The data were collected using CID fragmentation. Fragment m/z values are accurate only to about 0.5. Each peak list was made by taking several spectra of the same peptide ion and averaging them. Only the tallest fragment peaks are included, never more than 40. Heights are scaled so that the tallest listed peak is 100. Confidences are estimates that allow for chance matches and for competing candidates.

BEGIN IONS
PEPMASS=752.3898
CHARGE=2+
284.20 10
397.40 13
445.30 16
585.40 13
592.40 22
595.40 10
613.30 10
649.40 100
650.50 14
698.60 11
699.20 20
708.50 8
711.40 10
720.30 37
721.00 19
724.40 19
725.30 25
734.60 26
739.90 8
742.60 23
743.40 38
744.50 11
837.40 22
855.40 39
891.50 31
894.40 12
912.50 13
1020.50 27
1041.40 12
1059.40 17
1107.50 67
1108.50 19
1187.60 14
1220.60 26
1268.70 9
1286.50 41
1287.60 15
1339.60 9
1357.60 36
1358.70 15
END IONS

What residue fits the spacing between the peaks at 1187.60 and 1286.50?
Subtraction gives 98.90, which matches the residue mass of valine (V) (99.07).

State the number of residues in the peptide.
The peptide has 14 residues.

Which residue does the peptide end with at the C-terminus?
Lysine (K)

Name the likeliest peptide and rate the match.
SPVLSEELGM[Oxidation]QVAK
Confidence: high, 99%

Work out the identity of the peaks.
284.20 → b(3)
397.40 → b(4)
445.30 → y(4)
585.40 → a(6)
592.40 → y(5)
595.40 → b(6)-H2O
613.30 → b(6)
649.40 → y(6)
650.50 → y(6) isotope
724.40 → b(7)-H2O
743.40 → parent-H2O++
837.40 → b(8)-H2O
855.40 → b(8)
891.50 → y(8)
894.40 → b(9)-H2O
912.50 → b(9)
1020.50 → y(9)
1041.40 → b(10)-H2O
1059.40 → b(10)
1107.50 → y(10)
1108.50 → y(10) isotope
1187.60 → b(11)
1220.60 → y(11)
1268.70 → b(12)-H2O
1286.50 → b(12)
1287.60 → b(12) isotope
1339.60 → b(13)-H2O
1357.60 → b(13)
1358.70 → b(13) isotope

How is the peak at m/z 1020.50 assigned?
Peak m/z 1020.50 -> y(9): the last 9 residues (EELGMQVAK), charge 1+.

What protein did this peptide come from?
U3 small nucleolar RNA-associated protein 20 (utp20, O60055), residues 2305 to 2318.

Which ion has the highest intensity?
At m/z 649.40: y(6), corresponding to the last 6 residues (GMQVAK), charge 1+.